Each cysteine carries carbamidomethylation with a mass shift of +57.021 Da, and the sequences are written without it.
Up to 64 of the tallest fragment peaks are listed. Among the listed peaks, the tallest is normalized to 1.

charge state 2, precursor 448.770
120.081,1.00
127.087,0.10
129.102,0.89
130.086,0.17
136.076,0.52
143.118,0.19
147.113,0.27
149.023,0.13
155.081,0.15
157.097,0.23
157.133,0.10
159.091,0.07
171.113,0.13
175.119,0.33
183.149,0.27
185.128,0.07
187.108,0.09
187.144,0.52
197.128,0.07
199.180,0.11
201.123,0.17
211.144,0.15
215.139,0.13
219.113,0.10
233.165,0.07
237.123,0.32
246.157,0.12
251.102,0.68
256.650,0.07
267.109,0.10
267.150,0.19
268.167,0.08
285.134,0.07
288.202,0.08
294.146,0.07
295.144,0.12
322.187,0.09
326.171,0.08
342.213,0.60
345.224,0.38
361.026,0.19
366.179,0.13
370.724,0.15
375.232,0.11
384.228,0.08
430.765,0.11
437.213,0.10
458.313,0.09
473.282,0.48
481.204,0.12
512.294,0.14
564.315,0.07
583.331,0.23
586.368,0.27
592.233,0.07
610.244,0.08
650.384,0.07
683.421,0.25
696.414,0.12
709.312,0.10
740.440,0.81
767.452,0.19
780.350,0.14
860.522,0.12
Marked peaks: a1 (129.102); y7 (740.440); y6 2+ (342.213); y4 (473.282); y3 (345.224); y1 (175.119); y5 (586.368); y6 (683.421); b1 (157.097); y7 2+ (370.724); y2 (246.157); internal-GPL (268.167)
Plausible peptides:
- [Carbamyl]-LGPLQVAR: 90%
Elemental formula: C39H69N13O11
Calculated monoisotopic mass: 895.5240 Da
Matched intensity: 34%
Cleavages seen: 7 of 7
Protein match: Electron transfer flavoprotein subunit beta (ETFB, P38117)
Location: 99-106
Observed mass: 895.525 Da
Order not fixed by the main ion series: none

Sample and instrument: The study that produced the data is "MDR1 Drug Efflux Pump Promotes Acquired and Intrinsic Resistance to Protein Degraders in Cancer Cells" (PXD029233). The sample under study is from Homo sapiens. Proteolytic enzyme: trypsin. The fragmentation method was HCD.